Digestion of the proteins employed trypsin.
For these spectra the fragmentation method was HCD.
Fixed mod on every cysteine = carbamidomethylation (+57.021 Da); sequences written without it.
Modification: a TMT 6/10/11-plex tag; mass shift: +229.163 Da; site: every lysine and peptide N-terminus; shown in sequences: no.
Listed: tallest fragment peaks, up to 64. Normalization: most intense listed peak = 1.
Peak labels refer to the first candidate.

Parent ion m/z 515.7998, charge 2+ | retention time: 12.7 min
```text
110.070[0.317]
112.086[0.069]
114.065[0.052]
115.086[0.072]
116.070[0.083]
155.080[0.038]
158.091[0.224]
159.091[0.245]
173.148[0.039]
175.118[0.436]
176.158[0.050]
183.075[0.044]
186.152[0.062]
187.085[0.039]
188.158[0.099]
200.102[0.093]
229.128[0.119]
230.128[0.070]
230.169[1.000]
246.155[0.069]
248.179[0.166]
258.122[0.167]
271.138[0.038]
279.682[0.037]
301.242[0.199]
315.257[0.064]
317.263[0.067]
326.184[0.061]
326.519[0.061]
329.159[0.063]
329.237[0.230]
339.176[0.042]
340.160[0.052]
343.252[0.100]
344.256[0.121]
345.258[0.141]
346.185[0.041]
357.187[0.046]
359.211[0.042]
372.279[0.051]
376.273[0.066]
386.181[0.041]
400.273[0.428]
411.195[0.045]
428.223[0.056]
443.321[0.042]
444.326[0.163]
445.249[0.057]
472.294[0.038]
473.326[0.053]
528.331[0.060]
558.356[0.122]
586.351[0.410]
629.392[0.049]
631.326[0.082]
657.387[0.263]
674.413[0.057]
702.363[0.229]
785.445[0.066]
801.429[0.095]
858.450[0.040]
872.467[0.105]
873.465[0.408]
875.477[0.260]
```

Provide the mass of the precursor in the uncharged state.
Result 1029.585 Da; calc: (m/z − 1.00728) × 2.

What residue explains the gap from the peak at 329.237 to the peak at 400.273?
With a residue mass of 71.037, alanine (A) matches the gap of 71.036.

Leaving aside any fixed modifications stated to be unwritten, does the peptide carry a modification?
No, none.

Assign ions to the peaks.
175.12 is y1 +R, 246.16 is y2 +A, 445.25 is y4 +AQ, 631.33 is y5 +W, 702.36 is y6 +A, 329.24 is b1 +V, 400.27 is b2 +A, 586.35 is b3 +W, 657.39 is b4 +A, 785.45 is b5 +Q, 158.09 is y1-NH3, 229.13 is y2-NH3, 357.19 is y3-NH3, 428.22 is y4-NH3, 301.24 is a1, 372.28 is a2, 558.36 is a3, 629.39 is a4, 200.10 is AQ internal, 230.13 is AW-CO internal, 258.12 is AW internal, 271.14 is AQA internal, 329.16 is AWA internal, 386.18 is WAQ internal, 112.09 is Imm-R-NH3, 159.09 is Imm-W, 230.17 is tag ion

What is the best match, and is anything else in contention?
VAWAQAR [secure]

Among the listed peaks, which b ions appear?
b1, b2, b3, b4 and b5.